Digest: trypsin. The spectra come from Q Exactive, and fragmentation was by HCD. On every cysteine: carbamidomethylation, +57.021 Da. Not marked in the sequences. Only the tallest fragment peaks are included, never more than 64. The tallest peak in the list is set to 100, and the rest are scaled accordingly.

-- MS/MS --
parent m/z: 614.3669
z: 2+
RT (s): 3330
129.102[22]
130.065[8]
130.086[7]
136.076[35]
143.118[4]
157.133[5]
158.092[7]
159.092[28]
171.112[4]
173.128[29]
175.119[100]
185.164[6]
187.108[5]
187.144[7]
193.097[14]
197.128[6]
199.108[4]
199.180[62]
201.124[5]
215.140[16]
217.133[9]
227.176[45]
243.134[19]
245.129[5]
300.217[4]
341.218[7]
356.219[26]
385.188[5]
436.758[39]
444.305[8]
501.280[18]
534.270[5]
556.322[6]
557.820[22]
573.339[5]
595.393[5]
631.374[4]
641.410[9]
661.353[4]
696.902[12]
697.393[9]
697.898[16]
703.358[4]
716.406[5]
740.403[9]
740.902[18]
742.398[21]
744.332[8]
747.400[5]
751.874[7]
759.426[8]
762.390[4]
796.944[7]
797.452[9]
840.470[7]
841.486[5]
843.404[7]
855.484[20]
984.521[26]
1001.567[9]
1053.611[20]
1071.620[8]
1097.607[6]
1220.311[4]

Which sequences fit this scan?
LLELWELRR, confident

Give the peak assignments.
y1-NH3 = 158.09, imm W = 159.09, y1 = 175.12, a2 = 199.18, internal-LE-CO = 215.14, b2 = 227.18, internal-LE = 243.13, b3 = 356.22, y6 2+ = 436.76, y3 = 444.31, y7 2+ = 501.28, y4-NH3 = 556.32, y8 2+ = 557.82, y5-NH3 = 742.40, y5 = 759.43, y6-NH3 = 855.48, y7-NH3 = 984.52, b8 = 1053.61, y8-NH3 = 1097.61

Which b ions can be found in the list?
b2, b3 and b8.